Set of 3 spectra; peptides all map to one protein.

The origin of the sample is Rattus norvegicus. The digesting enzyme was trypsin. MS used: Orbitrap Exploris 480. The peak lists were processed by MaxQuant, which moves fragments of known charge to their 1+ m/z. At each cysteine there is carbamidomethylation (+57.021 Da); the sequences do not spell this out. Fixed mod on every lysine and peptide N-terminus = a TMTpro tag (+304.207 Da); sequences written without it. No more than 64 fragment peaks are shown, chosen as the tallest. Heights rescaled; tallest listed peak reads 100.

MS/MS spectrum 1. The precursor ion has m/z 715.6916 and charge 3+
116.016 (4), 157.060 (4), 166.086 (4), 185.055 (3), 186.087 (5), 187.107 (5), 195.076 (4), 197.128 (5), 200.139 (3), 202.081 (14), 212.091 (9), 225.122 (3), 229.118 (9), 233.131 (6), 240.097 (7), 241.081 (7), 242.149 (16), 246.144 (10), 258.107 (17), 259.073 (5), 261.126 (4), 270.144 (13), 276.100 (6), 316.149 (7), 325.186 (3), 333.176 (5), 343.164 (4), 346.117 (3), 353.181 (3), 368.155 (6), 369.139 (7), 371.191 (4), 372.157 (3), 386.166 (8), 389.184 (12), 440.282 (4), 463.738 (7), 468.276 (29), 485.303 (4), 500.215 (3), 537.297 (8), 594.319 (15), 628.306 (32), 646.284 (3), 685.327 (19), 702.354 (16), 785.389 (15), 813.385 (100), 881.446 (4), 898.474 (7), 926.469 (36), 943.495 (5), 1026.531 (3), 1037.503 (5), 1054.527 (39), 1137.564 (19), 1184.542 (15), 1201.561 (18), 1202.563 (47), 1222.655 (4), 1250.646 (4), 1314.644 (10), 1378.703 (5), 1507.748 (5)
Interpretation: YCGQLQM(+15.99)IQEQISNL
Match probability: 99%
Peak labels:
186.087,int(GQ)
202.081,int(SN)
229.118,y2-NH3
233.131,int(M(+15.99)I-CO)
240.097,int(QE-H2O)
242.149,int(QL)
246.144,y2
258.107,int(QE)
261.126,int(M(+15.99)I)
276.100,int(QM(+15.99))
316.149,y3-NH3
333.176,y3
346.117,int(CGQ)
353.181,int(IQE-H2O)
368.155,int(QEQ-H2O)
371.191,int(IQE)
386.166,int(QEQ)
389.184,int(LQM(+15.99))
440.282,a1
468.276,b1
628.306,b2
685.327,b3
785.389,a4
813.385,b4
898.474,a5
926.469,b5
1026.531,a6
1037.503,b6-NH3
1054.527,b6
1137.564,b7-CH4SO
1184.542,b7-NH3
1201.561,b7
1202.563,y10-NH3
1250.646,b8-CH4SO
1314.644,b8
1378.703,b9-CH4SO
1507.748,b10-CH4SO

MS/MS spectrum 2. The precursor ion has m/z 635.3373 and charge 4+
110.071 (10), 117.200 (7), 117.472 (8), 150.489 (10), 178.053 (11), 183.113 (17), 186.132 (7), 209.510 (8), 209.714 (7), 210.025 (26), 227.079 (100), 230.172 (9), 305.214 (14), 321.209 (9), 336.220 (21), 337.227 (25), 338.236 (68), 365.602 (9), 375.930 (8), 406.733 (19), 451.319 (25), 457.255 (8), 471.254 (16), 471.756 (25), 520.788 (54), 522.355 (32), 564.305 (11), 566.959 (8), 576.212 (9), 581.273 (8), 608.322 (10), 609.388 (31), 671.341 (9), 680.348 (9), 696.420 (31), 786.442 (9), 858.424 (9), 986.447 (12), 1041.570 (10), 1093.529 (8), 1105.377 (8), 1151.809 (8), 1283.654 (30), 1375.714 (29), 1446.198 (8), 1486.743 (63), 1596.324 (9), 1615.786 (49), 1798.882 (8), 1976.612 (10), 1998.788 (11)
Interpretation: QIEHEVSSSGQEVQSSAK
Match probability: 99%
Peak labels:
110.071,imm. H
305.214,tag ion
406.733,b4^2+
451.319,y1
471.254,b5^2+
520.788,b6^2+
522.355,y2
564.305,b7^2+
609.388,y3
696.420,y4
1283.654,b9-H2O
1486.743,b11
1615.786,b12

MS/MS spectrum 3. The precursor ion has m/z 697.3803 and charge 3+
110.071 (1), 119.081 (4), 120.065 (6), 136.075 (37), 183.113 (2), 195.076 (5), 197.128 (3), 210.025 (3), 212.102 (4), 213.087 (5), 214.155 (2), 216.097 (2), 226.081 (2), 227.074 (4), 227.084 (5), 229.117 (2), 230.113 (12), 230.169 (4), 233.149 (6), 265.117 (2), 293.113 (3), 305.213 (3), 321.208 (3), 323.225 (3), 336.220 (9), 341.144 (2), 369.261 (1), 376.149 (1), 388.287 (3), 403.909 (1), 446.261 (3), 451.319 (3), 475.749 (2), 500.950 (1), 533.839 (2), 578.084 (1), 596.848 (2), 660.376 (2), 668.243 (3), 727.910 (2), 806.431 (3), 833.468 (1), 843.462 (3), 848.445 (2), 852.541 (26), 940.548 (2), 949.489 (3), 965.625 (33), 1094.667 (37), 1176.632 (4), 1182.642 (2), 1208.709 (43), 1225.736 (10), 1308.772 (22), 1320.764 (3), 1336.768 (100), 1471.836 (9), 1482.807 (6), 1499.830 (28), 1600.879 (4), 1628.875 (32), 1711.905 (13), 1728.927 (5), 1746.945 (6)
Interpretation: KDIENQYETQIT
Match probability: 99%
Peak labels:
120.065,y1
136.075,imm. Y
212.102,int(TQ-H2O)
229.117,int(DI)
230.113,int(TQ)
233.149,y2
265.117,int(YE-CO)
293.113,int(YE)
305.213,tag ion
369.261,b1^2+
660.376,b6-NH3^2+
806.431,b8-NH3^2+
852.541,b2
965.625,b3
1094.667,b4
1208.709,b5
1308.772,a6
1336.768,b6
1471.836,a7
1482.807,b7-NH3
1499.830,b7
1600.879,a8
1628.875,b8
1711.905,b9-H2O

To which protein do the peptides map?
Keratin, type I cytoskeletal 9 (KRT9, P35527, Homo sapiens).

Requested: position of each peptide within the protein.
KDIENQYETQIT (339-350), QIEHEVSSSGQEVQSSAK (351-368), YCGQLQMIQEQISNL (405-419).

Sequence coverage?
They account for 45 of the protein's 623 residues (7%).